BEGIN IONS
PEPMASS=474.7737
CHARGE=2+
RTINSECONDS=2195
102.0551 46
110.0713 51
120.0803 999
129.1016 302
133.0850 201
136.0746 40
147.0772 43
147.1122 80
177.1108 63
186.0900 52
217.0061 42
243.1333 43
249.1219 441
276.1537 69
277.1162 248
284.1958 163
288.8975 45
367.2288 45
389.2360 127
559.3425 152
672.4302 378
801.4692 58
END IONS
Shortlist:
- FELAVLEK (prob. 99%)
Modified residues: none | Formula: C45H73N9O13 | Calculated monoisotopic mass: 947.5328 Da | Bonds covered: 6 of 7 | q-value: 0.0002
Peak identities:
ion	m/z
y1	147.11
y2	276.15
y3	389.24
y5	559.34
y6	672.43
y7	801.47
b2	277.12
y1-H2O	129.10
a2	249.12
int EL	243.13
int LAV	284.20
Imm-E	102.06
Imm-F	120.08

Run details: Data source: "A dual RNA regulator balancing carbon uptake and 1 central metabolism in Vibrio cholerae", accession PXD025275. The sample was sourced from Vibrio cholerae O1 biovar El Tor str. N16961. Recorded for this sample: material: cell lysate immunoprecipitate; genotype: wild type with SPA-tagged vcdP over-expression plasmid; treatment: anti-FLAG pull-down; medium: LB; time: mid-log phase. The proteins were cleaved with trypsin. Acquisition details: instrument Q Exactive Plus, fragmentation HCD.